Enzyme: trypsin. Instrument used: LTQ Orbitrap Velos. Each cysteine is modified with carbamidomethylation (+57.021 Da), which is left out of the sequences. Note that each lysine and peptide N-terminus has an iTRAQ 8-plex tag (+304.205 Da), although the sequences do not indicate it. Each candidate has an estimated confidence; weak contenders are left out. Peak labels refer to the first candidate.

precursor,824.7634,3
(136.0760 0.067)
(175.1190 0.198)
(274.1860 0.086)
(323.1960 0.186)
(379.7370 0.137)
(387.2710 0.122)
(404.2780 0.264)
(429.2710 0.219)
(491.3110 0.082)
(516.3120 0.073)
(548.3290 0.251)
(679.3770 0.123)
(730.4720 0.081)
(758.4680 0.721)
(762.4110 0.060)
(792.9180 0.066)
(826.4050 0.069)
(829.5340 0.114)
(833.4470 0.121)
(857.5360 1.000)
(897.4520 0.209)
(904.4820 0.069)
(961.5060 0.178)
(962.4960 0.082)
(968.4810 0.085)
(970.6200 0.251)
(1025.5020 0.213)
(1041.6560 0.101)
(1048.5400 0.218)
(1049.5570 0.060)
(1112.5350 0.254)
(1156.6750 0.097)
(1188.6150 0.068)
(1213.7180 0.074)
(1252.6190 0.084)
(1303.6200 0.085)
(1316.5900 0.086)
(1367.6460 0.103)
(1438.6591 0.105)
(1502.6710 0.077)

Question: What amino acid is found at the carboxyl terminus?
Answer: R (arginine).

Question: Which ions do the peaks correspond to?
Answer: 175.1190 is y1 +R; 274.1860 is y2 +V; 387.2710 is y3 +L; 516.3120 is y4 +E; 679.3770 is y5 +Y; 826.4050 is y6 +M(ox); 897.4520 is y7 +A; 968.4810 is y8 +A; 1025.5020 is y9 +G; 1112.5350 is y10 +S; 1316.5900 is y12 +GM(ox); 1502.6710 is y14 +AD; 404.2780 is b1 +V; 491.3110 is b2 +S; 548.3290 is b3 +G; 758.4680 is b5 +PL; 857.5360 is b6 +V; 970.6200 is b7 +I; 1041.6560 is b8 +A; 1156.6750 is b9 +D; 1213.7180 is b10 +G; 762.4110 is y6-CH4SO; 833.4470 is y7-CH4SO; 904.4820 is y8-CH4SO; 961.5060 is y9-CH4SO; 1048.5400 is y10-CH4SO; 1438.6591 is y14-CH4SO; 730.4720 is a5; 136.0760 is imm. Y

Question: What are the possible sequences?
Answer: VSGPLVIADGM(ox)SGAAM(ox)YELVR - near certain